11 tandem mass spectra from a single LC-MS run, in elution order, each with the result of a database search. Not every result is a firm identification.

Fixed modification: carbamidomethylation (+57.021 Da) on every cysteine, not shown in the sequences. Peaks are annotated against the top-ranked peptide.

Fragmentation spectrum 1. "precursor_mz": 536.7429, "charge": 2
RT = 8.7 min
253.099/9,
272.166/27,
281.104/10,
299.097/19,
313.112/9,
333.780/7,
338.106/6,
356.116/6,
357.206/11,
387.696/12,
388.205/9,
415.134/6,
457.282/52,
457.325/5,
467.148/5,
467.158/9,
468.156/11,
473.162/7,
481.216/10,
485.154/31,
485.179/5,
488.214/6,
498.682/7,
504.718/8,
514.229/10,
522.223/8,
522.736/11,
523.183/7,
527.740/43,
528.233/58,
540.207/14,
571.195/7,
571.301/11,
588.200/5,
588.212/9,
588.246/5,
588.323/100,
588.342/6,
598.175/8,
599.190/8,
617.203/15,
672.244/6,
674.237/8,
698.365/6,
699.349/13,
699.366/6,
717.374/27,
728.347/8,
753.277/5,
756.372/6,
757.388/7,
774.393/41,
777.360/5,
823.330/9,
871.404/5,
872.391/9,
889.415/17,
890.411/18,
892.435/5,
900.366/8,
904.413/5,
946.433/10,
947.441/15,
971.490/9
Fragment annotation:
m/z 272.166: y2 +PR
m/z 457.282: y4 +GK
m/z 588.323: y5 +M
m/z 717.374: y6 +E
m/z 774.393: y7 +G
m/z 387.696: y7²⁺
m/z 889.415: y8 +D
m/z 946.433: y9 +G
m/z 299.097: b4
m/z 356.116: b5 +G
m/z 485.154: b6 +E
m/z 571.301: y5-NH3
m/z 699.366: y6-H2O
m/z 756.372: y7-H2O
m/z 871.404: y8-H2O
m/z 872.391: y8-NH3
m/z 338.106: b5-H2O
m/z 467.148: b6-H2O
m/z 598.175: b7-H2O
m/z 527.740: p-H2O²⁺
m/z 528.233: p-NH3²⁺
m/z 890.411: y8 13C
Best hit: GS[Dehydrated]GDGEMGKPR
Match confidence: 0.85
Molecular formula: C42H69N15O16S
Theoretical neutral mass: 1071.4767 Da
Mass error: -5.1 ppm
Neutral mass: 1071.471 Da
Order not shown by the fragments: G1-S2, G8-K9, P10-R11

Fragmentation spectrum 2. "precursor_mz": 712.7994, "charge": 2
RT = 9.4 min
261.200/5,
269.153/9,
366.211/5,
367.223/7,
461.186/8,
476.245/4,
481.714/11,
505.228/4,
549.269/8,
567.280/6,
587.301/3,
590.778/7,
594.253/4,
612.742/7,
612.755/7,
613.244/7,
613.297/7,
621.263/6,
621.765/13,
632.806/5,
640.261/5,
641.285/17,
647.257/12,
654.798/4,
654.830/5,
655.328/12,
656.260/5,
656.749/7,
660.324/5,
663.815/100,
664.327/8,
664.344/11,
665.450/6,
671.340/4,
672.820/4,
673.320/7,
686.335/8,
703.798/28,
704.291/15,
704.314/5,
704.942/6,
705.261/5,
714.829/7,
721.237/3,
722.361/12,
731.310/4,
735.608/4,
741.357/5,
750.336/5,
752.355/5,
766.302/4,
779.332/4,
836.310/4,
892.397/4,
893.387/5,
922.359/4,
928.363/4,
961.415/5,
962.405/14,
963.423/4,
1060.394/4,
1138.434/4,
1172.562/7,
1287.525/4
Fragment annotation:
m/z 366.211: y3 +PIH
m/z 647.257: y6 +GGS[Phospho]
m/z 461.186: y8²⁺ +HH
m/z 612.742: y11²⁺ +SES
m/z 656.260: y12²⁺ +S
m/z 641.285: b6
m/z 892.397: b9 +HGG
m/z 549.269: y6-H3PO4
m/z 686.335: y7-H3PO4
m/z 766.302: y7-H2O
m/z 961.415: b10-H3PO4
m/z 1138.434: b11-H2O
m/z 613.297: a6
m/z 663.815: p-H3PO4²⁺
m/z 703.798: p-H2O²⁺
m/z 704.291: p-NH3²⁺
m/z 613.244: y11²⁺ 13C
Best hit: LSSESHHGGS[Phospho]PIH
Match confidence: 0.99
Molecular formula: C56H86N19O23P
Theoretical neutral mass: 1423.5882 Da
Mass error: -2.7 ppm
Neutral mass: 1423.584 Da
Specificity: one end was not made by the enzyme
Order not shown by the fragments: S3-S5, P11-H13

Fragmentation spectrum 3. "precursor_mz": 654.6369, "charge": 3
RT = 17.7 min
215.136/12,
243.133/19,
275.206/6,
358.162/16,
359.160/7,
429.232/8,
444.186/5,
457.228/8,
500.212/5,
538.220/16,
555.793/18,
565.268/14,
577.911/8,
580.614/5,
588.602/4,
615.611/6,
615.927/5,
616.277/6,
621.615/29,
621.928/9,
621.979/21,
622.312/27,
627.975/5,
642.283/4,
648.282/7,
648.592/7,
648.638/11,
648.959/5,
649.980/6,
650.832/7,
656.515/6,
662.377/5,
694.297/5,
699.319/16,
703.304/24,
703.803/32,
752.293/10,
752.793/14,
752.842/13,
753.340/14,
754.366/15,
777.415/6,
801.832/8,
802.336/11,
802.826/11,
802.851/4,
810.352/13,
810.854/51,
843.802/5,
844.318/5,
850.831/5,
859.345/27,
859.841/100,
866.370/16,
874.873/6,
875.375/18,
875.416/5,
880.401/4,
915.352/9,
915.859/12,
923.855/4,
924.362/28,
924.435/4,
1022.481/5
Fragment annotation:
m/z 444.186: y4
m/z 754.366: y7 +PGR
m/z 538.220: y10²⁺ +PGS[Phospho]
m/z 699.319: y13²⁺ +PPK
m/z 588.602: y16³⁺ +THQ
m/z 565.268: b5
m/z 880.401: y9-H3PO4
m/z 642.283: y12-NH3²⁺
m/z 621.979: p-H3PO4³⁺
m/z 648.638: p-H2O³⁺
m/z 648.959: p-NH3³⁺
m/z 622.312: p-H3PO4³⁺ 13C
Best hit: TPTHQPPKPGS[Phospho]PGRPACP
Match confidence: 0.70
Neutral mass: 1960.889 Da

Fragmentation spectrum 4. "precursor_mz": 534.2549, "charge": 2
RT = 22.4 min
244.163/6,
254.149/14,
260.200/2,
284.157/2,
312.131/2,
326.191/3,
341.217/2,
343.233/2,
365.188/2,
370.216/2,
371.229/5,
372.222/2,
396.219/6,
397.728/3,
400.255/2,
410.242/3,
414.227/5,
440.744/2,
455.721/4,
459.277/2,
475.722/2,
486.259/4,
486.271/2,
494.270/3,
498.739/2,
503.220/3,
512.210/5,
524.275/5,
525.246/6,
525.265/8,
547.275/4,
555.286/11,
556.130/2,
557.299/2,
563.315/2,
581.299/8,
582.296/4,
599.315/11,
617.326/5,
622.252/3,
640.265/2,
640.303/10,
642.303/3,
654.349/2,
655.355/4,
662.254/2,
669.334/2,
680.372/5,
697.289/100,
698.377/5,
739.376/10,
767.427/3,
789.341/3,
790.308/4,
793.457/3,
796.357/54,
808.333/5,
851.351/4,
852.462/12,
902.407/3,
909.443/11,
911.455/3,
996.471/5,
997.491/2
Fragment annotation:
m/z 244.163: y2 +PK
m/z 512.210: y4 +TS[Phospho]
m/z 640.265: y5 +Q
m/z 697.289: y6 +G
m/z 796.357: y7 +V
m/z 909.443: y8 +L
m/z 996.471: y9 +S
m/z 498.739: y9²⁺
m/z 371.229: b4
m/z 414.227: y4-H3PO4
m/z 622.252: y5-H2O
m/z 599.315: y6-H3PO4
m/z 698.377: y7-H3PO4
m/z 254.149: b3-H2O
m/z 410.242: b5-H2O
m/z 343.233: a4
m/z 525.246: p-H2O²⁺
Best hit: ASLVGQTS[Phospho]PK
Match confidence: 0.90
Lower-ranked matches: ASLVGQT[Phospho]SPK 0.10
The fragments leave the site open.
Molecular formula: C42H75N12O18P
Theoretical neutral mass: 1066.5060 Da
Mass error: -10.1 ppm
Neutral mass: 1066.495 Da
Specificity: one end was not made by the enzyme
Order not shown by the fragments: T7-S8, P9-K10

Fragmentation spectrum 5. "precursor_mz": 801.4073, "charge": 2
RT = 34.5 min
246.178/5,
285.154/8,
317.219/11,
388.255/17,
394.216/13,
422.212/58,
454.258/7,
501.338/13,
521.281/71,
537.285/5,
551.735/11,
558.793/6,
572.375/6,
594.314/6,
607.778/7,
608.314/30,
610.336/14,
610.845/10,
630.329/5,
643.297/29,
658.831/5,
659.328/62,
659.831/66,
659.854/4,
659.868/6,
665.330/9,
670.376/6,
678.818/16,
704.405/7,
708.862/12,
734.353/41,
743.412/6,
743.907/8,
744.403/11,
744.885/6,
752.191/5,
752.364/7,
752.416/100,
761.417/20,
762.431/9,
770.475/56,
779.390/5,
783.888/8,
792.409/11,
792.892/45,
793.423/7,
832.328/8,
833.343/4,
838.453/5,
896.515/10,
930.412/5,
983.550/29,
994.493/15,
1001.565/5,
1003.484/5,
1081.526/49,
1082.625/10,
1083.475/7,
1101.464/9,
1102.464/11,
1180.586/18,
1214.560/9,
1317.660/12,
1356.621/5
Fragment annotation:
m/z 246.178: y2 +VK
m/z 317.219: y3 +A
m/z 388.255: y4 +A
m/z 501.338: y5 +L
m/z 572.375: y6 +A
m/z 770.475: y8 +PT
m/z 994.493: y10 +GS[Phospho]
m/z 1081.526: y11 +S
m/z 1180.586: y12 +V
m/z 1317.660: y13 +H
m/z 659.328: y13²⁺
m/z 708.862: y14²⁺ +V
m/z 285.154: b3 +NAV
m/z 422.212: b4 +H
m/z 521.281: b5 +V
m/z 608.314: b6 +S
m/z 665.330: b7 +G
m/z 832.328: b8 +S[Phospho]
m/z 1101.464: b11 +PTA
m/z 1214.560: b12 +L
m/z 607.778: b12²⁺
m/z 643.297: b13²⁺ +A
m/z 1356.621: b14 +A
m/z 678.818: b14²⁺
m/z 896.515: y10-H3PO4
m/z 983.550: y11-H3PO4
m/z 1082.625: y12-H3PO4
m/z 610.336: y13-H3PO4²⁺
m/z 659.868: y14-H3PO4²⁺
m/z 734.353: b8-H3PO4
m/z 1003.484: b11-H3PO4
m/z 1083.475: b11-H2O
m/z 558.793: b12-H3PO4²⁺
m/z 594.314: b13-H3PO4²⁺
m/z 394.216: a4
m/z 752.416: p-H3PO4²⁺
m/z 792.409: p-H2O²⁺
m/z 792.892: p-NH3²⁺
m/z 659.831: y13²⁺ 13C
m/z 1102.464: b11 13C
Best hit: NAVHVSGS[Phospho]PTALAAVK
Match confidence: 0.99
Molecular formula: C66H113N20O24P
Theoretical neutral mass: 1600.7974 Da
Mass error: +1.6 ppm
Neutral mass: 1600.800 Da
Specificity: one end was not made by the enzyme
Order not shown by the fragments: N1-A2, P9-T10, V15-K16

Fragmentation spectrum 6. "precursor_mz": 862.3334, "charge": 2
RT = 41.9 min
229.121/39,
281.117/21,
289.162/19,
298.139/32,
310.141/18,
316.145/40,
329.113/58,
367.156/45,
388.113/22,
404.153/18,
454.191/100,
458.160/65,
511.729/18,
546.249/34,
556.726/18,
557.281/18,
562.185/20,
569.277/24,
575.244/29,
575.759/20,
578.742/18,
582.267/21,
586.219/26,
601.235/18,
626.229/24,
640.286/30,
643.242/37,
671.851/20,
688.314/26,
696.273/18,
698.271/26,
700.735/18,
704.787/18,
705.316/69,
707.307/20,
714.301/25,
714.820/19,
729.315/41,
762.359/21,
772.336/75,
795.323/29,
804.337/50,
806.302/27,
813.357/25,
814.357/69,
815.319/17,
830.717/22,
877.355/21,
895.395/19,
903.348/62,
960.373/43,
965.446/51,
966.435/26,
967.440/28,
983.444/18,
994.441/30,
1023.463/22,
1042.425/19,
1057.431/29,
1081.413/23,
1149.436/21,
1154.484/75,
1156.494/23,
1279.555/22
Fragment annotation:
m/z 329.113: y2 +M[Oxidation]Y
m/z 458.160: y3 +E
m/z 586.219: y4 +Q
m/z 643.242: y5 +G
m/z 806.302: y6 +Y
m/z 903.348: y7 +P
m/z 960.373: y8 +G
m/z 1057.431: y9 +P
m/z 1154.484: y10 +P
m/z 229.121: b2 +DL
m/z 316.145: b3 +S
m/z 1081.413: b10
m/z 298.139: b3-H2O
m/z 983.444: b10-H3PO4
m/z 813.357: p-H3PO4²⁺
m/z 575.244: internal PYGQE
Best hit: DLSSS[Phospho]PPGPYGQEM[Oxidation]Y
Match confidence: 0.80
Lower-ranked matches: DLS[Phospho]SSPPGPYGQEM[Oxidation]Y 0.10; DLSS[Phospho]SPPGPYGQEM[Oxidation]Y 0.05
The fragments leave the site open.
Neutral mass: 1722.652 Da

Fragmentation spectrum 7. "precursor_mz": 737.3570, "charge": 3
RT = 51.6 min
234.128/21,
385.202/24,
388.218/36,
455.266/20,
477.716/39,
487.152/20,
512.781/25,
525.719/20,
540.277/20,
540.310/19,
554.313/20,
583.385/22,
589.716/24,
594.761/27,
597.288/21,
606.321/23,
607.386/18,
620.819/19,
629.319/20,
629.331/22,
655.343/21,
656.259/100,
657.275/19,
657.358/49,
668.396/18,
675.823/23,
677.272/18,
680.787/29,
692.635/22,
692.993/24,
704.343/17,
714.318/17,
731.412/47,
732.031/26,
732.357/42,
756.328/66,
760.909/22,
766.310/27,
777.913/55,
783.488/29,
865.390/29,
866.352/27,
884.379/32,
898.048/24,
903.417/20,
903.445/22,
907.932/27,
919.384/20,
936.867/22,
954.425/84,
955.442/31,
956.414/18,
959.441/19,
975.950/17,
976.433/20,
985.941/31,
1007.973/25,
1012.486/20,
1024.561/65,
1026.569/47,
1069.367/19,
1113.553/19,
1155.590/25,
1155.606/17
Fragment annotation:
m/z 388.218: y4
m/z 656.259: y6 +TS[Phospho]
m/z 954.425: y9 +AQV
m/z 477.716: y9²⁺
m/z 668.396: b6
m/z 455.266: b8²⁺ +IQ
m/z 1024.561: b9 +D
m/z 512.781: b9²⁺
m/z 1155.606: b10 +M
m/z 777.913: b14²⁺
m/z 657.358: y7-H3PO4
m/z 865.390: y8-H2O
m/z 866.352: y8-NH3
m/z 975.950: y18-H2O²⁺
m/z 976.433: y18-NH3²⁺
m/z 655.343: b12-H2O²⁺
m/z 903.417: b16-NH3²⁺
Best hit: KIPEISIQDMTAQVTS[Phospho]PSGK
Match confidence: 0.65
Lower-ranked matches: KIPEISIQDMTAQVT[Phospho]SPSGK 0.15
The fragments leave the site open.
Neutral mass: 2209.049 Da

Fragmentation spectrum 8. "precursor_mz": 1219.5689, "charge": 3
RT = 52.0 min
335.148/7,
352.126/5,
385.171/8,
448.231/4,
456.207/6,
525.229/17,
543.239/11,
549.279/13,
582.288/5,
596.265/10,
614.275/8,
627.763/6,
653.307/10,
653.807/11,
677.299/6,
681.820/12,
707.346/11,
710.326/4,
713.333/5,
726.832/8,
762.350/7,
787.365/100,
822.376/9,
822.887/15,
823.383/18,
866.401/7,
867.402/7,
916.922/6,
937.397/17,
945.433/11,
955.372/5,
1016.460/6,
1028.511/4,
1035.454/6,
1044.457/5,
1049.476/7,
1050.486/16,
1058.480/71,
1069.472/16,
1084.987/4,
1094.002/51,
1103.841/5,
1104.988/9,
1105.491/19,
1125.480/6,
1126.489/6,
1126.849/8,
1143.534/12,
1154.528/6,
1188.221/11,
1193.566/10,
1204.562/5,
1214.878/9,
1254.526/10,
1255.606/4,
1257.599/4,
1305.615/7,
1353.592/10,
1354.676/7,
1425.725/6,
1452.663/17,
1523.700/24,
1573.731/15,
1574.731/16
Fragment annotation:
m/z 1353.592: y11
m/z 677.299: y11²⁺
m/z 1523.700: y13 +GL
m/z 762.350: y13²⁺
m/z 1305.615: y23²⁺
m/z 1028.511: b10-H2O
m/z 1574.731: b29-NH3²⁺
Best hit: LETVVCTGSVPVDKCALSESGLESTEETWQSEK selected as M+1
Match confidence: 0.40
Neutral mass: 3655.685 Da (M+1 peak)

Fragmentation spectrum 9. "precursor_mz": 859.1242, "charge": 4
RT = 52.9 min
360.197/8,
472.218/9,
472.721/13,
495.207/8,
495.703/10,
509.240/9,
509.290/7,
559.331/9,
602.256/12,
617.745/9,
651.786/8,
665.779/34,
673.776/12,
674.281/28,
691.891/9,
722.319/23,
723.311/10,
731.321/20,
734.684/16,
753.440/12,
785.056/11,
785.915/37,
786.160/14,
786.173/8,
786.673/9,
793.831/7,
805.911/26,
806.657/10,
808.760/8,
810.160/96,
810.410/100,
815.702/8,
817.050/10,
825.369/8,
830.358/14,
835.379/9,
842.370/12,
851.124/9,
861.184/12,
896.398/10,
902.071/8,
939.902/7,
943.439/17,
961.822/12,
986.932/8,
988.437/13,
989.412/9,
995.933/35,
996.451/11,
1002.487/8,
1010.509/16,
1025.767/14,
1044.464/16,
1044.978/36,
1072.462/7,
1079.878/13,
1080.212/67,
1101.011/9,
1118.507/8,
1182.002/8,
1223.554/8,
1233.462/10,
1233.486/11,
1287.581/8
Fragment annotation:
m/z 731.321: y6
m/z 989.412: y8 +EE
m/z 495.207: y8²⁺
m/z 1233.486: y10 +DE
m/z 673.776: y11²⁺ +L
m/z 995.933: y16²⁺
m/z 830.358: b7
m/z 943.439: b8 +I
m/z 472.218: b8²⁺
m/z 1072.462: b9 +E
m/z 665.779: b11²⁺ +EE
m/z 722.319: b12²⁺ +L
m/z 1044.464: b17²⁺
m/z 1101.011: b18²⁺ +L
m/z 815.702: b20³⁺ +DE
m/z 1287.581: b21²⁺ +E
m/z 1025.767: b25³⁺
m/z 986.932: y16-H2O²⁺
Best hit: M[Oxidation]THPEFAIEEELPRT[Phospho]PLLDEEEEENPDK
Match confidence: 0.65
Neutral mass: 3432.468 Da

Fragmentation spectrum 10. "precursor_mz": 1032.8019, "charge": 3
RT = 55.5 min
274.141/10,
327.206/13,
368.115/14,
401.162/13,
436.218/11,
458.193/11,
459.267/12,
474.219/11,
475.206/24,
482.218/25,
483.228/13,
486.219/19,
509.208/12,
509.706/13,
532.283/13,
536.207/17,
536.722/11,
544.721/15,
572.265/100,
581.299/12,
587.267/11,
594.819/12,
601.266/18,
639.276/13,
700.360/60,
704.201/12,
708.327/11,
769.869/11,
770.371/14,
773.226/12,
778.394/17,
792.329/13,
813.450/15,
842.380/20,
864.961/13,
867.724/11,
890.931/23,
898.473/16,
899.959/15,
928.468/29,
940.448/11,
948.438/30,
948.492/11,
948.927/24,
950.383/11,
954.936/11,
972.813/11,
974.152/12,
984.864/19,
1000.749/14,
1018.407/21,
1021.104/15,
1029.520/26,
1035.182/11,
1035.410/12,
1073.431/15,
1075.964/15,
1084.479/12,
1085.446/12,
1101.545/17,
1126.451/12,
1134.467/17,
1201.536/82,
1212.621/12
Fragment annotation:
m/z 475.206: y5
m/z 572.265: y6 +P
m/z 700.360: y7 +K
m/z 813.450: y8 +L
m/z 928.468: y9 +D
m/z 1029.520: y10 +T
m/z 948.438: y18²⁺
m/z 509.208: b8²⁺
m/z 544.721: b9²⁺ +A
m/z 1201.536: b10 +L
m/z 601.266: b10²⁺
m/z 458.193: y5-NH3
m/z 1212.621: y12-NH3
m/z 536.207: b9-NH3²⁺
m/z 792.329: b14-H3PO4²⁺
m/z 1075.964: b19-H2O²⁺
m/z 274.141: internal VSS
m/z 509.706: b8²⁺ 13C
Best hit: HNLFEDNM[Oxidation]ALPSES[Phospho]VSSLTDLKPPTGSN
Match confidence: 0.35
Lower-ranked matches: HNLFEDNM[Oxidation]ALPSESVS[Phospho]SLTDLKPPTGSN 0.25; HNLFEDNM[Oxidation]ALPSESVSS[Phospho]LTDLKPPTGSN 0.20; HNLFEDNM[Oxidation]ALPS[Phospho]ESVSSLTDLKPPTGSN 0.10
The fragments leave the site open.
Neutral mass: 3095.384 Da

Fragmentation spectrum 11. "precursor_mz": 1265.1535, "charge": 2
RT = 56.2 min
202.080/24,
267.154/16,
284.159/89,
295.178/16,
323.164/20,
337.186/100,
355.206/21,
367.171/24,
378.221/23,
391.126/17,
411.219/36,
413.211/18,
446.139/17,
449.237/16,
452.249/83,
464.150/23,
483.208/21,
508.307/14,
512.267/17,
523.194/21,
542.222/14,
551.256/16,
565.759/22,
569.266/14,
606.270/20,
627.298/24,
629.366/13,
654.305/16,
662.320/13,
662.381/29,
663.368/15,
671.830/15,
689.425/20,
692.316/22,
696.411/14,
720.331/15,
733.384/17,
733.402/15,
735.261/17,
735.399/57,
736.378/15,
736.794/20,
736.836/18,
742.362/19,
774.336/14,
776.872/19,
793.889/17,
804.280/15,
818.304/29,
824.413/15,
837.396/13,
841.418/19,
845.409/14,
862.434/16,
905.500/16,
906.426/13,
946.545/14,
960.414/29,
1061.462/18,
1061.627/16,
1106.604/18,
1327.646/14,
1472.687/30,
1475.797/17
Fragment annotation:
m/z 284.159: y3 +PAP
m/z 452.249: y5 +PA
m/z 735.399: y8 +PSV
m/z 960.414: b9
m/z 1061.462: b10 +T
m/z 671.830: b13²⁺ +PAL
m/z 841.418: b16²⁺ +ELP
m/z 337.186: y4-H2O
m/z 295.178: b3-H3PO4
m/z 733.402: b8-H3PO4
m/z 862.434: b9-H3PO4
m/z 606.270: b12-H2O²⁺
m/z 411.219: internal PALE
m/z 464.150: internal S[Phospho]PAQ
Best hit: KPS[Phospho]PAQAAETPALELPLPSVPAPAP
Match confidence: 0.90
Molecular formula: C112H182N27O37P
Theoretical neutral mass: 2528.2928 Da
Mass error: -0.1 ppm
Neutral mass: 2528.292 Da
Specificity: one end was not made by the enzyme
Order not shown by the fragments: K1-E9, P11-L13, E14-P16, P18-V20, P21-A22, P23-P25

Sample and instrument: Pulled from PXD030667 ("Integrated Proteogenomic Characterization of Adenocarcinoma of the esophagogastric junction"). The sample was sourced from Homo sapiens. The proteins underwent trypsin digestion. Spectra from autoflex.